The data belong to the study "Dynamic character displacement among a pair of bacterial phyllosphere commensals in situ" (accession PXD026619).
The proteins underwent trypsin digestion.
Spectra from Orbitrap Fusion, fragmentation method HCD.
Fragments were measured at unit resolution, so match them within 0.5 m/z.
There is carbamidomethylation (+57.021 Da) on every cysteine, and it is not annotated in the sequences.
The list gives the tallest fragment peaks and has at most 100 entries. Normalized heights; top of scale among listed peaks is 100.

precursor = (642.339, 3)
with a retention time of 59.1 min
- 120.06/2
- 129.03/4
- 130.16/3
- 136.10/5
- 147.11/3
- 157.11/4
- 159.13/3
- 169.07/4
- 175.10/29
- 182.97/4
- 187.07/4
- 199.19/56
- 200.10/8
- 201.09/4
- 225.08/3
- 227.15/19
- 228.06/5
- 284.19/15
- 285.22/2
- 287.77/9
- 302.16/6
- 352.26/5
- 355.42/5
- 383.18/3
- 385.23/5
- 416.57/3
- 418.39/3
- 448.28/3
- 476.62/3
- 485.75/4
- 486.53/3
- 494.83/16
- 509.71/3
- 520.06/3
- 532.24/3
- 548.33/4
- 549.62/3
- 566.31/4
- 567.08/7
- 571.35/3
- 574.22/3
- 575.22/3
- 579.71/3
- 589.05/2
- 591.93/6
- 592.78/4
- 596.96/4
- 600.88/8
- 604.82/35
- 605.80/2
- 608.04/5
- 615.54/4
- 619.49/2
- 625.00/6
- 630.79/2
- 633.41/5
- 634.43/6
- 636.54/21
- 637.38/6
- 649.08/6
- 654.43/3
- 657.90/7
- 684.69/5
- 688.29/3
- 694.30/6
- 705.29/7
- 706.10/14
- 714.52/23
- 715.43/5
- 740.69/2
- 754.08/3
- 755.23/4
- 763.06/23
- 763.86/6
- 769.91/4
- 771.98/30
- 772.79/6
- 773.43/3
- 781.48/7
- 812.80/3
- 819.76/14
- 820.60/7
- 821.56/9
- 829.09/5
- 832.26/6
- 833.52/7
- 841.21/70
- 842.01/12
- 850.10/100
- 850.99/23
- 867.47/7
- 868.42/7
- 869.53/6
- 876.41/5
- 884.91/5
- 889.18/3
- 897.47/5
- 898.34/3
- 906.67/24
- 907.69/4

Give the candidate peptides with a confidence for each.
IIGVDINPDREEWGRR [very strong, 99%]

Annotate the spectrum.
imm(W) at 159.13, y1 at 175.10, a2 at 199.19, b2 at 227.15, b3 at 284.19, y4(2+) at 287.77, b4 at 383.18, y7(2+) at 494.83, y4 at 574.22, y15(3+) at 604.82, p-H2O(3+) at 636.54, y11(2+) at 714.52, y12-H2O(2+) at 763.06, y12(2+) at 771.98, y13(2+) at 821.56, y14(2+) at 850.10, y15(2+) at 906.67

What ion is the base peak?
The signal at m/z 850.10 corresponds to y14(2+), namely the last 14 residues (GVDINPDREEWGRR), charge 2+.

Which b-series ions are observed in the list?
b2, b3 and b4.

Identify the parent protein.
S-(hydroxymethyl)glutathione dehydrogenase (NS319_13450, A0A147HUF9, Sphingomonas sanguinis), residues 214 to 229 (shared; other genes: 4).